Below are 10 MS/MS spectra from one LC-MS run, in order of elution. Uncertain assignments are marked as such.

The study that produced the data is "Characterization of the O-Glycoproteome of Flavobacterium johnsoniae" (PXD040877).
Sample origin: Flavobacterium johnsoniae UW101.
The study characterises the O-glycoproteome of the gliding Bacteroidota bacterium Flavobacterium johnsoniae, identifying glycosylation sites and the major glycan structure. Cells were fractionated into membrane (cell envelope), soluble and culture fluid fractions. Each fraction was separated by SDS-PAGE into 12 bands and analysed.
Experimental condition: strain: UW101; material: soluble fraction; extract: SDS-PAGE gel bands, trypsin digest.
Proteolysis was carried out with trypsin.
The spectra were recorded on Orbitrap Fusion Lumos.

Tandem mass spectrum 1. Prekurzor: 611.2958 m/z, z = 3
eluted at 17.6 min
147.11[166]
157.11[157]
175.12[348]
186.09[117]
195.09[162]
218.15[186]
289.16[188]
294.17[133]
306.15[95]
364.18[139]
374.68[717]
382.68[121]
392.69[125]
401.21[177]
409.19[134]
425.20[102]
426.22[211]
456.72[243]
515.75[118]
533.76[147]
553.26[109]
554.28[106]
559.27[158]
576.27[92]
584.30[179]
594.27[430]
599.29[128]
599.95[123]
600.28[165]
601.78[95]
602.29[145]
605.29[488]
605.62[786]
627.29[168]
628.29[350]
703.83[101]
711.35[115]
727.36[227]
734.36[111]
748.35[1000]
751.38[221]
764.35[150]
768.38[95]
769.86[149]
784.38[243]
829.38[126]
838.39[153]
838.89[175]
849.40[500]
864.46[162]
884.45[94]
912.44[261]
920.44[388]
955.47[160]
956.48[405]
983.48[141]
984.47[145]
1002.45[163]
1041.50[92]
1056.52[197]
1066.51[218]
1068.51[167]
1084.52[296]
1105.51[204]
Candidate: none found
Observed mass: 1830.866 Da

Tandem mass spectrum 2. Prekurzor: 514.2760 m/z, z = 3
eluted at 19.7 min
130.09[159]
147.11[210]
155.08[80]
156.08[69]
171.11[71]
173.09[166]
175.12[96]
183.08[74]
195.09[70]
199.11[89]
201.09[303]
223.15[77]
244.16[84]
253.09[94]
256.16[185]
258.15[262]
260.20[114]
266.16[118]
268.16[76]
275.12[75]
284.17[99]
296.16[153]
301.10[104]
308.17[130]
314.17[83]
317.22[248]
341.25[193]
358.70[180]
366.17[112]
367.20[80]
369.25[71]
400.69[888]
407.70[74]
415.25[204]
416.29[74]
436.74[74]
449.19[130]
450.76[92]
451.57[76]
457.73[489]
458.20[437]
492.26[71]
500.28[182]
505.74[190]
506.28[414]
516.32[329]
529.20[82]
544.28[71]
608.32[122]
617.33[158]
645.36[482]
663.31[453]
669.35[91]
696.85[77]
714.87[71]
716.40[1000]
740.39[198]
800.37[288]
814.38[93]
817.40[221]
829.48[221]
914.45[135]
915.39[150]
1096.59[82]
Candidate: IGHHIDKAE(+14.02)IEHK
Posterior probability: 0.20
Other possibilities: IGHHIDKAEIE(+14.02)HK, probability 0.20
Too few site-determining ions to place the modification firmly.
Observed mass: 1539.806 Da
Fragment annotation under the best match: 130.09 is y1-NH3, 147.11 is y1, 171.11 is b2, 266.16 is y2-H2O, 284.17 is y2, 308.17 is b3, 436.74 is b8++, 492.26 is y8++, 608.32 is y10-H2O++, 617.33 is y10++, 669.35 is y5, 740.39 is y6, 1096.59 is y9

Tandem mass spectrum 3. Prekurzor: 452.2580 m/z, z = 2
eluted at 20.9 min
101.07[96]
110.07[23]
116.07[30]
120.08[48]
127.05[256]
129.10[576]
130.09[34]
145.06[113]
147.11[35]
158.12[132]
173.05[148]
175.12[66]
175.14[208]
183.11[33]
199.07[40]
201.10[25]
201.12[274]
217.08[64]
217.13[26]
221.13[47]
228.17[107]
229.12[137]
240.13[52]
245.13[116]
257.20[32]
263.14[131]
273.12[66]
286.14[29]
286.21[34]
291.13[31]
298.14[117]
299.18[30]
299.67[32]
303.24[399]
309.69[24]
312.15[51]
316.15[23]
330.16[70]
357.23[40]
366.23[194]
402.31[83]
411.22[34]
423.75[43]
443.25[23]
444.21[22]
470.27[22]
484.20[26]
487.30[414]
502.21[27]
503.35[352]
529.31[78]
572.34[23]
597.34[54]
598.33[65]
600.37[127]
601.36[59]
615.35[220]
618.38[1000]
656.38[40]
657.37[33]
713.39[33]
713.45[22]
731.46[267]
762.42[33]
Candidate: GDIDTVK(+28.03)K
Posterior probability: 0.85
Share of listed intensity explained: 62%
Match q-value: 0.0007
Taxon: Flavobacterium johnsoniae
Observed mass: 902.501 Da
Fragment annotation: 129.10 is y1-H2O, 130.09 is y1-NH3, 145.06 is a2, 147.11 is y1, 173.05 is b2, 183.11 is internal TV-H2O, 199.07 is internal DT-H2O, 201.12 is internal TV, 217.08 is internal DT, 229.12 is internal DI, 286.14 is b3, 286.21 is y2-NH3, 298.14 is internal DTV-H2O, 303.24 is y2, 309.69 is y5++, 312.15 is internal IDT-H2O, 316.15 is internal DTV, 330.16 is internal IDT, 357.23 is y6-H2O++, 366.23 is y6++, 402.31 is y3, 423.75 is y7++, 443.25 is parent-H2O++, 484.20 is b5-H2O, 502.21 is b5, 503.35 is y4, 600.37 is y5-H2O, 618.38 is y5, 713.45 is y6-H2O, 731.46 is y6

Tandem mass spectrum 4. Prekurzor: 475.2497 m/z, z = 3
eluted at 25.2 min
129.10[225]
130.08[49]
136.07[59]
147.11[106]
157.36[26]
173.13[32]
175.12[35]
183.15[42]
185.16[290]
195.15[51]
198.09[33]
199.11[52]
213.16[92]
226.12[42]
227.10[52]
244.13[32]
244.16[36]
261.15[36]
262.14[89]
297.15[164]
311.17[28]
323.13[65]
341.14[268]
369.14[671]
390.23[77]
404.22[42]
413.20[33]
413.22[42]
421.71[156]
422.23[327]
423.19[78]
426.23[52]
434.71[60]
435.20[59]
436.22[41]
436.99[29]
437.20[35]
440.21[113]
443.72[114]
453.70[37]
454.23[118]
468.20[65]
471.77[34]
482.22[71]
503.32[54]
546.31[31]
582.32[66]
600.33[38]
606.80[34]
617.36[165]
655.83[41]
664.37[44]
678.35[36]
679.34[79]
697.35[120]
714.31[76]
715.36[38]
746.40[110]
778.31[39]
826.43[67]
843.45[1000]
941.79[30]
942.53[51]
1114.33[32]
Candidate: IVD(-18.01)GDVPENLKDK
Posterior probability: 0.45
Other possibilities: IVDGD(-18.01)VPENLKDK, probability 0.45
Too few site-determining ions to place the modification firmly.
Taxon: Flavobacterium johnsoniae
Observed mass: 1422.727 Da
Fragment annotation under the best match: 129.10 is y1-H2O, 130.08 is y1-NH3, 147.11 is y1, 185.16 is a2, 195.15 is b2-H2O, 199.11 is internal PE-CO, 213.16 is b2, 227.10 is internal PE, 244.13 is y2-H2O, 262.14 is y2, 323.13 is internal PEN-H2O, 341.14 is internal PEN, 369.14 is internal VD(-18.01)GD, 390.23 is y3, 413.22 is y7-H2O++, 422.23 is y7++, 440.21 is internal VPEN, 454.23 is a5, 471.77 is y8++, 482.22 is b5, 503.32 is y4, 582.32 is internal PENLK, 600.33 is y5-NH3, 617.36 is y5, 655.83 is y12++, 697.35 is internal PENLKD, 746.40 is y6, 826.43 is y7-NH3, 843.45 is y7, 942.53 is y8

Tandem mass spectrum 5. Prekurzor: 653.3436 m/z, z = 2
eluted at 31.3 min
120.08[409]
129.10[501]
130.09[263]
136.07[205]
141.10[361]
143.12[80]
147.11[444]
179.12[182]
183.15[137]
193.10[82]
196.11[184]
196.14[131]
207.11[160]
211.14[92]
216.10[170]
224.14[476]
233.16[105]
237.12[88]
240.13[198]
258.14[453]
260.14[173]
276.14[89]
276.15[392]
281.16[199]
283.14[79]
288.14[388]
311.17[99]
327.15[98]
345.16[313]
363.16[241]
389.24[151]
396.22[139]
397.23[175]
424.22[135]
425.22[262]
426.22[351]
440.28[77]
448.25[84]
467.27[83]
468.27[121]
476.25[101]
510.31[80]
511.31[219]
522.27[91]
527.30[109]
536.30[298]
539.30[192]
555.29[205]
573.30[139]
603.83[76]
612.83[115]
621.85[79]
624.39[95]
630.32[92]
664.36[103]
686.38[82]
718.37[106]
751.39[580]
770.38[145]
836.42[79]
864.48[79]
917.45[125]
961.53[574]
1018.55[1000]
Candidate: (+27.99)-MKGPISQFIEK
Posterior probability: 0.90
Share of listed intensity explained: 59%
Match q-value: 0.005
Taxon: Flavobacterium johnsoniae
Observed mass: 1304.673 Da
Fragment annotation: 120.08 is imm F, 129.10 is y1-H2O, 130.09 is y1-NH3, 147.11 is y1, 183.15 is internal PI-CO, 211.14 is internal PI, 216.10 is internal SQ, 258.14 is y2-H2O, 260.14 is a2, 276.15 is y2, 288.14 is b2, 327.15 is b3-H2O, 345.16 is b3, 363.16 is internal SQF, 389.24 is y3, 476.25 is internal ISQF, 527.30 is a5, 536.30 is y4, 555.29 is b5, 573.30 is internal PISQF, 664.36 is y5, 686.38 is internal PISQFI, 751.39 is y6, 770.38 is b7, 864.48 is y7, 917.45 is b8, 961.53 is y8, 1018.55 is y9

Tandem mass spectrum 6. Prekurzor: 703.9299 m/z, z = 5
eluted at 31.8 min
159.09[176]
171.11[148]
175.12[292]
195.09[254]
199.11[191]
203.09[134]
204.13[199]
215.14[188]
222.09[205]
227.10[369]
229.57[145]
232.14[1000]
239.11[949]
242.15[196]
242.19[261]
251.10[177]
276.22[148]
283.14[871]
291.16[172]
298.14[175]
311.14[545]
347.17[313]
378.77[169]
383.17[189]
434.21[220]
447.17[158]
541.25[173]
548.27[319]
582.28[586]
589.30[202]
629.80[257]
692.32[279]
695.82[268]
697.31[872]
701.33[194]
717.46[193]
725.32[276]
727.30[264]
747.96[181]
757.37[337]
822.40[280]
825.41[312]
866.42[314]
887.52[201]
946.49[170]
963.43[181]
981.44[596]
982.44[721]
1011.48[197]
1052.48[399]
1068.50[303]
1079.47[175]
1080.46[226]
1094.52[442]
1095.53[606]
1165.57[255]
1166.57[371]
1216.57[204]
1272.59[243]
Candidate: THGAASSDHVDKEPEAAGLELQGFGWKN(+0.98)SFGSGK
Posterior probability: 0.90
Share of listed intensity explained: 31%
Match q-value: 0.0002
Taxon: Flavobacterium johnsoniae
Observed mass: 3514.613 Da
Fragment annotation: 159.09 is imm W, 204.13 is y2, 239.11 is b2, 242.15 is internal AGL, 291.16 is y3, 298.14 is internal PEA, 548.27 is y15+++, 582.28 is y6, 692.32 is y13-NH3++, 697.31 is y7, 727.30 is b8, 757.37 is y14++, 825.41 is y8, 963.43 is b10, 1011.48 is y9, 1068.50 is y10, 1272.59 is y12

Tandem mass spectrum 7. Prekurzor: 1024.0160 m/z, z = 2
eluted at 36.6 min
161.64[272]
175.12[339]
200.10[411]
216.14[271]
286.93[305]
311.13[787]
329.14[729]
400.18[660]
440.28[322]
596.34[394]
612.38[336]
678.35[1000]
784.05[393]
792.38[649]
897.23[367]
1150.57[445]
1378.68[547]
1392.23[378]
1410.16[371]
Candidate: EAQALGVLDGVTTNP(+15.99)SLM(+15.99)AK
Posterior probability: 0.35
Observed mass: 2046.017 Da
Fragment annotation: 200.10 is internal AQ, 311.13 is b3-H2O, 329.14 is b3, 400.18 is b4, 678.35 is y6, 792.38 is y7, 1150.57 is y11, 1378.68 is y13

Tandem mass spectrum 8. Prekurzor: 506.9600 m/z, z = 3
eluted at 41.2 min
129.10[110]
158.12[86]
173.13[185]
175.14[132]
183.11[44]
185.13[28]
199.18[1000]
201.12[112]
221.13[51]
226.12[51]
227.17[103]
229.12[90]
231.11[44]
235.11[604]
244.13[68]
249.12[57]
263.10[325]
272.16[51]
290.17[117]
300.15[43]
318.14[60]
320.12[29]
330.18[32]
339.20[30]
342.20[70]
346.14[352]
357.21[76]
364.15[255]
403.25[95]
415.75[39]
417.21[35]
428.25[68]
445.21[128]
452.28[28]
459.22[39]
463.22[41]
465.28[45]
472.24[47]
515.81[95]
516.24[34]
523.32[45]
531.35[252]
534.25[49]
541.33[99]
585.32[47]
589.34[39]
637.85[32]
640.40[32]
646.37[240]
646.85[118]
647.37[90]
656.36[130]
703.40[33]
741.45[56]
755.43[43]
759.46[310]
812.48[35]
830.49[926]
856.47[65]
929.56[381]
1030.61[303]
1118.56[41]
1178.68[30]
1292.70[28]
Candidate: no peptide assigned
Observed mass: 1517.858 Da

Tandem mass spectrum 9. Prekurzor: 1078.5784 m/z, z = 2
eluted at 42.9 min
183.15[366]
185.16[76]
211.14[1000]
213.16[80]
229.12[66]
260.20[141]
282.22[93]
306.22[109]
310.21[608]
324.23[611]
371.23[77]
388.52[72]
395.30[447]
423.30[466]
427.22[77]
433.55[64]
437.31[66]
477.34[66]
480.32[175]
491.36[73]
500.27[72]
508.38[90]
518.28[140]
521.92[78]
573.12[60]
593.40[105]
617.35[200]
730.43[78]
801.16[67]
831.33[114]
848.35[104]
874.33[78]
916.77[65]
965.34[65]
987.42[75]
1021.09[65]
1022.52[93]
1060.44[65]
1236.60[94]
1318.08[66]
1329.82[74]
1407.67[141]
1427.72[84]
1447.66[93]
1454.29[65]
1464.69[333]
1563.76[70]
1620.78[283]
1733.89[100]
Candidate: LPLVLGVGGNNTM(+31.99)QIVEELK
Posterior probability: 0.85
Share of listed intensity explained: 75%
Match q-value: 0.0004
Taxon: Flavobacterium johnsoniae
Observed mass: 2155.142 Da
Fragment annotation: 183.15 is a2, 185.16 is internal LV-CO, 211.14 is b2, 213.16 is internal LV, 229.12 is internal VE, 260.20 is y2, 306.22 is b3-H2O, 310.21 is internal PLV, 324.23 is b3, 371.23 is y3-H2O, 395.30 is a4, 423.30 is b4, 480.32 is internal PLVLG, 500.27 is y4-H2O, 518.28 is y4, 593.40 is b6, 617.35 is y5, 730.43 is y6, 1236.60 is y10, 1407.67 is y12, 1447.66 is y13-NH3, 1464.69 is y13, 1563.76 is y14, 1620.78 is y15

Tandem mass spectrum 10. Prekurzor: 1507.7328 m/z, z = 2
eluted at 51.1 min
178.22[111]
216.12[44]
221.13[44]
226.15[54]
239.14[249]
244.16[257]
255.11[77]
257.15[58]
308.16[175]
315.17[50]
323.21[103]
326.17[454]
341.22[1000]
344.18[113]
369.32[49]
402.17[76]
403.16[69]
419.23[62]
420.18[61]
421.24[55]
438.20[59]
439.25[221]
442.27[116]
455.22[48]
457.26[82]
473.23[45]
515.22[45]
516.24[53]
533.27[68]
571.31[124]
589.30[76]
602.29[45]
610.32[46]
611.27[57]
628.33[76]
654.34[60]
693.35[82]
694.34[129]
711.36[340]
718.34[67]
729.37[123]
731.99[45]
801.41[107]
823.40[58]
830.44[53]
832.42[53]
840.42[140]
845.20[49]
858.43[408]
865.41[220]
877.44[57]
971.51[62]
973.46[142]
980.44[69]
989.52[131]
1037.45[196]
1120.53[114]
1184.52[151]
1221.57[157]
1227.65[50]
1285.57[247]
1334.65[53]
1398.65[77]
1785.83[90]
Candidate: (+42.01)-ITSINGTFILQGSNQITFGDFEM(+15.99)TPPK
Posterior probability: 0.90
Share of listed intensity explained: 75%
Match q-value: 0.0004
Taxon: Flavobacterium johnsoniae
Observed mass: 3013.451 Da
Fragment annotation: 226.15 is y2-H2O, 239.14 is b2-H2O, 244.16 is y2, 257.15 is b2, 315.17 is internal SIN, 323.21 is y3-H2O, 326.17 is b3-H2O, 341.22 is y3, 344.18 is b3, 419.23 is internal GTFI, 420.18 is internal NGTF, 439.25 is b4-H2O, 442.27 is y4, 457.26 is b4, 571.31 is b5, 589.30 is y5, 610.32 is b6-H2O, 628.33 is b6, 654.34 is y6-CH4SO, 711.36 is b7-H2O, 718.34 is y6, 729.37 is b7, 801.41 is y7-CH4SO, 858.43 is b8-H2O, 865.41 is y7, 971.51 is b9-H2O, 973.46 is y9-CH4SO, 980.44 is y8, 989.52 is b9, 1037.45 is y9, 1120.53 is y10-CH4SO, 1184.52 is y10, 1221.57 is y11-CH4SO, 1285.57 is y11, 1334.65 is y12-CH4SO, 1398.65 is y12